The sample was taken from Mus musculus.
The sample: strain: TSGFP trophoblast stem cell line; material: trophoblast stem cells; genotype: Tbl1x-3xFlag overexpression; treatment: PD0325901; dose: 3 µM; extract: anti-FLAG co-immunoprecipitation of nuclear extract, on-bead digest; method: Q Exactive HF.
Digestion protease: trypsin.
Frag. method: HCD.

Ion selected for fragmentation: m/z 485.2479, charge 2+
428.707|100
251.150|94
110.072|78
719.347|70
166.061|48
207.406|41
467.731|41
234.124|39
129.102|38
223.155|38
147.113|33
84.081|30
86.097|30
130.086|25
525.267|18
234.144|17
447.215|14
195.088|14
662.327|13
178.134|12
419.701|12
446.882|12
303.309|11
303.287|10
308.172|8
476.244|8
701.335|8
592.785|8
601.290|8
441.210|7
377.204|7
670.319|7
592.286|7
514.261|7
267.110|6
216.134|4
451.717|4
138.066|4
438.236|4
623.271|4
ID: LHGHSGFSK [confident, 99%]
Molecular formula: C43H64N14O12; Monoisotopic mass: 968.4828 Da; Error: -1.6 ppm; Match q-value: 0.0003; Protein's organism: Mus musculus; Residues whose order the peaks leave open: G6-F7
Assigned peaks:
ion	m/z
Imm-K-NH3	84.081
Imm-L/I	86.097
Imm-H	110.072
y1-H2O	129.102
y1-NH3	130.086
y1	147.113
internal HG	195.088
y2-H2O	216.134
a2	223.155
y2	234.144
b2	251.150
b3	308.172
y8-H2O²⁺	419.701
y8²⁺	428.707
y4	438.236
prec-H2O²⁺	476.244
y5	525.267
y6	662.327
y7-H2O	701.335
y7	719.347